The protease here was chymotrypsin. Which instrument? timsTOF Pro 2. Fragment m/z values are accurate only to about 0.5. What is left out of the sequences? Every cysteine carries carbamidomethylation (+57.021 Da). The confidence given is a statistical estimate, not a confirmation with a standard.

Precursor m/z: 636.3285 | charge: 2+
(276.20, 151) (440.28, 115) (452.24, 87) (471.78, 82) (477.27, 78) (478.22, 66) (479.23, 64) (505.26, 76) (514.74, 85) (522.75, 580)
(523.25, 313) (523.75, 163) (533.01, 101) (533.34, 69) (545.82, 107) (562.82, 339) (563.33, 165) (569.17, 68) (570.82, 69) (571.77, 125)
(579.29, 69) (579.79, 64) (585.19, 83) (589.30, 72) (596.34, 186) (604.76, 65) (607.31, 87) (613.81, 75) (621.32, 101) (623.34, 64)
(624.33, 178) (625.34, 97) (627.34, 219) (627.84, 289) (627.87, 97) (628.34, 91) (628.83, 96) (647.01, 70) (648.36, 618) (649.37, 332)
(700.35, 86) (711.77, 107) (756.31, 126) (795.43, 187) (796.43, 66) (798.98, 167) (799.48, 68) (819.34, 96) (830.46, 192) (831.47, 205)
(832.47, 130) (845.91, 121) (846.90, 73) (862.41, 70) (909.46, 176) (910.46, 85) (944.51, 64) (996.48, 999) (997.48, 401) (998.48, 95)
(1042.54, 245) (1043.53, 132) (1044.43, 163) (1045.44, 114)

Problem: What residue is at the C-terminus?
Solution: Residue: tyrosine (Y).

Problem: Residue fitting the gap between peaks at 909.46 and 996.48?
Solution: Observed 87.02, residue mass 87.03, matched to serine (S).

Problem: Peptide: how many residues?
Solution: Number of residues: 11.

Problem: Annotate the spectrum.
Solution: 648.36 y6, 795.43 y7, 909.46 y8, 996.48 y9, 562.82 y10 2+, 276.20 b2, 477.27 b4, 624.33 b5, 533.34 y5-H2O, 607.31 b5-NH3, 596.34 a5, 627.34 parent-H2O 2+, 649.37 y6 isotope, 796.43 y7 isotope, 910.46 y8 isotope, 997.48 y9 isotope

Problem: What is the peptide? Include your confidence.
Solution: FKSNFPARAAY (confidence 99%)

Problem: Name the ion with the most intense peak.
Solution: You are looking at y9 at m/z 996.48, which corresponds to the last 9 residues (SNFPARAAY), charge 1+.

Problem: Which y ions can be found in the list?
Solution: y6, y7, y8, y9 and y10.

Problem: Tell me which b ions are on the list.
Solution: b2, b4 and b5.

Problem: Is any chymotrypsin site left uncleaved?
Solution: Total missed: 1 (after F1).